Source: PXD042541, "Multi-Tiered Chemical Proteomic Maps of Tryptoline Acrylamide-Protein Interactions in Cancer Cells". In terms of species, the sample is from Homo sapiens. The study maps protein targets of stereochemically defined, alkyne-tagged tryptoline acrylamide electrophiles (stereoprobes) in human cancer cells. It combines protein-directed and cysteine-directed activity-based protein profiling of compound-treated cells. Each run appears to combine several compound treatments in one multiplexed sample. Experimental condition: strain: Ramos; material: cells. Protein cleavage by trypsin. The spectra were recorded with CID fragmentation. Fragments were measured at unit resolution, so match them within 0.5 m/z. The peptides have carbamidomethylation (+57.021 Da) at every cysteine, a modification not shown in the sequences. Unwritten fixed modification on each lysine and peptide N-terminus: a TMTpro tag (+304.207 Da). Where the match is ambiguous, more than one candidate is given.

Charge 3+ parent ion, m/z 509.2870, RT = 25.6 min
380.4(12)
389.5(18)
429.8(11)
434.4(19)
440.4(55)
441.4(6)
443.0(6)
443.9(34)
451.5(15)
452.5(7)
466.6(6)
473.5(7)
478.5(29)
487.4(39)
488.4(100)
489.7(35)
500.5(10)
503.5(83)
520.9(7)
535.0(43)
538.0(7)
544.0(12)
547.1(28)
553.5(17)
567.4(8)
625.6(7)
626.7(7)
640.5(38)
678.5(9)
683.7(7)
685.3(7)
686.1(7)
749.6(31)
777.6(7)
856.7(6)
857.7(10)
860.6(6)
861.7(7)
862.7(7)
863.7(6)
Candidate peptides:
- EPFAHSLPPAR (secure)
Modifications: only the fixed ones
Calculated monoisotopic mass: 1524.8374 Da
Intensity explained: 51%
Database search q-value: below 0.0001
Source protein: Probable ribonuclease ZC3H12D (ZC3H12D, A2A288)
Protein's organism: Homo sapiens
Precursor neutral mass: 1524.839 Da
Order not fixed by the main ion series: P2-F3, P8-R11
Assignments: 440.4 y4; 553.5 y5; 640.5 y6; 777.6 y7; 389.5 y7^2; 547.1 y10^2; 434.4 b1; 678.5 b3; 749.6 b4; 443.9 b5^2; 487.4 b6^2; 544.0 b7^2; 380.4 y7-H2O^2; 478.5 b6-H2O^2; 535.0 b7-H2O^2; 441.4 y4+i